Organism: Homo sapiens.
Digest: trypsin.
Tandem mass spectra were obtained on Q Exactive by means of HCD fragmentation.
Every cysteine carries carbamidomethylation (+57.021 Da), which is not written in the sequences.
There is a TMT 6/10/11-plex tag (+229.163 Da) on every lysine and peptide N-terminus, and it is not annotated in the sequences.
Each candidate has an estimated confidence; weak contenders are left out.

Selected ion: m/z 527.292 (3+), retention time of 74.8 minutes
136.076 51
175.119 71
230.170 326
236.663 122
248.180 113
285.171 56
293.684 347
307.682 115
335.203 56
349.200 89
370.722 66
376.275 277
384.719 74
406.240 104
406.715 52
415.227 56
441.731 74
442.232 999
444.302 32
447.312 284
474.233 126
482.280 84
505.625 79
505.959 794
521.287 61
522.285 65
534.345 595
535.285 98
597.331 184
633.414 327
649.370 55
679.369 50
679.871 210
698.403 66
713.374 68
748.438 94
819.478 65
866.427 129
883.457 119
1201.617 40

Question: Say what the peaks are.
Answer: 376.28: y1 +K, 447.31: y2 +A, 534.35: y3 +S, 633.41: y4 +V, 748.44: y5 +D, 819.48: y6 +A, 307.68: b3++ +RNN, 474.23: b6++ +M[Oxidation]AD, 597.33: b3-NH3, 883.46: b6-CH4SO, 505.96: precursor-CH4SO+++, 521.29: precursor-H2O+++, 230.17: cleaved tag

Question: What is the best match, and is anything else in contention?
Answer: RNNM[Oxidation]ADVSAK
P(correct): 99%

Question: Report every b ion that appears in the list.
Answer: b3 and b6.

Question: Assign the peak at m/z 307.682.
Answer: m/z 307.682 = b3++; the first 3 residues (RNN), charge 2+.

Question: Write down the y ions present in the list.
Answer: y1, y2, y3, y4, y5 and y6.